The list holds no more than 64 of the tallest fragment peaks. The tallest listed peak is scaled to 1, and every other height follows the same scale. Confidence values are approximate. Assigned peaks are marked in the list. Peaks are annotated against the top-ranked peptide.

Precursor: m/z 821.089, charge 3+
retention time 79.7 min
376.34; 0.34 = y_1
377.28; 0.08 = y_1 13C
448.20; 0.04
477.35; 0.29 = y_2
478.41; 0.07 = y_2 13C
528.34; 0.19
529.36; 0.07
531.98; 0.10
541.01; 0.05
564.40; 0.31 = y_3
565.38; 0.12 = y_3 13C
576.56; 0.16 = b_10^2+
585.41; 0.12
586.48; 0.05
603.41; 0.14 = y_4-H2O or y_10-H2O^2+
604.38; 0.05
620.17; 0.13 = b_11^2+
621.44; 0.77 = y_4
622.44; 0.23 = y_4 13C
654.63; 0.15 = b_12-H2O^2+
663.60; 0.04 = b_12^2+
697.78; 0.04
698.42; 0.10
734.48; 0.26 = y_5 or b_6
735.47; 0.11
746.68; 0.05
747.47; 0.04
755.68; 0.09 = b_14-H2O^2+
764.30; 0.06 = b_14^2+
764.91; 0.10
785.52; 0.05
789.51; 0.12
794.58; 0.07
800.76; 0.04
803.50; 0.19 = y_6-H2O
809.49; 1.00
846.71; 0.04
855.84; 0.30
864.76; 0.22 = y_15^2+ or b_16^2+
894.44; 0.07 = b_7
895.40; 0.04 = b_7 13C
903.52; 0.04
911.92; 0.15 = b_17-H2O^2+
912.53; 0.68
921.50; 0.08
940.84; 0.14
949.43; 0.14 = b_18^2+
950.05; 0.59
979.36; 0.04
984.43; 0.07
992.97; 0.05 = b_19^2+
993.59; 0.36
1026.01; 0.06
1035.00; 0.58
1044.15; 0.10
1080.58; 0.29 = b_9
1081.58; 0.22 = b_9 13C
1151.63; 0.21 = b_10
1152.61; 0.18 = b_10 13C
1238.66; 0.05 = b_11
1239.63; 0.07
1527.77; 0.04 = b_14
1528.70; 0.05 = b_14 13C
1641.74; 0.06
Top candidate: [+229.1629]-GSSSSVC[+57.0215]SVASSSDISLGSTK[+229.1629] (prob. 0.99)
Share of listed intensity explained: 48%
Cleavages seen: 10 of 20
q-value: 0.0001
Protein: E3 ubiquitin-protein ligase HECTD1 (HECTD1, Q9ULT8)
Residues: 1383-1403
Precursor neutral mass: 2460.245 Da
Residues whose order the peaks leave open: G1-C7, S8-V9, S13-D14, I15-L17

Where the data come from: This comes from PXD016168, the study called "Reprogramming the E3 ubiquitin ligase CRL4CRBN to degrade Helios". This sample is of Homo sapiens origin. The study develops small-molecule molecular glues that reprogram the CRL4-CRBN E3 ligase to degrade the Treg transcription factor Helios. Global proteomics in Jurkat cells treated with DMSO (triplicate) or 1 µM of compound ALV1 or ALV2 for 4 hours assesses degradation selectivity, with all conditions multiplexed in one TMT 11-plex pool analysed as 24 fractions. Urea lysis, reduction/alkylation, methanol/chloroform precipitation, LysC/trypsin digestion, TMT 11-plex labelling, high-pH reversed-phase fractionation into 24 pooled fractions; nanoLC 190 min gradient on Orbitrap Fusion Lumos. The protease used was trypsin. Acquisition: CID on Orbitrap Fusion Lumos. Fragments were measured at unit resolution, so match them within 0.5 m/z.